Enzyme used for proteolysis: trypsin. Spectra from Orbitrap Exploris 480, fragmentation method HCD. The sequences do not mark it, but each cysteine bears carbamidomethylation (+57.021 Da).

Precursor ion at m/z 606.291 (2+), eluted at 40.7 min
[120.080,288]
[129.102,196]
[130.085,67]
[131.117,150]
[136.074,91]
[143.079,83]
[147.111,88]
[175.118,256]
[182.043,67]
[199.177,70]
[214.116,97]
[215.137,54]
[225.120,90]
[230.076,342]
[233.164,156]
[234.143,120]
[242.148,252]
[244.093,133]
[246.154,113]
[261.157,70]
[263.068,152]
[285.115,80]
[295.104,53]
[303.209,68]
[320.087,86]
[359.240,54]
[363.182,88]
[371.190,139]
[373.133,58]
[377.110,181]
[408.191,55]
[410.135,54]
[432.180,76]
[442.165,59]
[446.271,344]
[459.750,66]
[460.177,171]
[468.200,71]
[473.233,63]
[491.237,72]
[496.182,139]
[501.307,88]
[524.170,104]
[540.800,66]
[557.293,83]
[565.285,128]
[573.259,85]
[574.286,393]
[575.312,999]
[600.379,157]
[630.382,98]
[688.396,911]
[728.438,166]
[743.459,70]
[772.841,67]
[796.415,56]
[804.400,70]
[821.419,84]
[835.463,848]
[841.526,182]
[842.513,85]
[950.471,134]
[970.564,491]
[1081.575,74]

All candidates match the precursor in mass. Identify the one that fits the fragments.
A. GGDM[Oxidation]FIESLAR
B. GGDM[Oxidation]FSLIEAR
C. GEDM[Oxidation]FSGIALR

A, namely GGDM[Oxidation]FIESLAR. Number of matched b and y ions: 9 for A, 6 for B and 2 for C.

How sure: 99%
Fragment ions: 120.08: imm F, 175.12: y1+, 230.08: b3+, 233.16: int. FI-CO, 246.15: y2+, 261.16: int. FI, 263.07: int. DM[Oxidation], 320.09: int. GDM[Oxidation], 359.24: y3+, 377.11: b4+, 408.19: int. M[Oxidation]FI, 410.14: int. DM[Oxidation]F, 446.27: y4+, 574.29: parent-CH4SO++, 575.31: y5+, 688.40: y6+, 835.46: y7+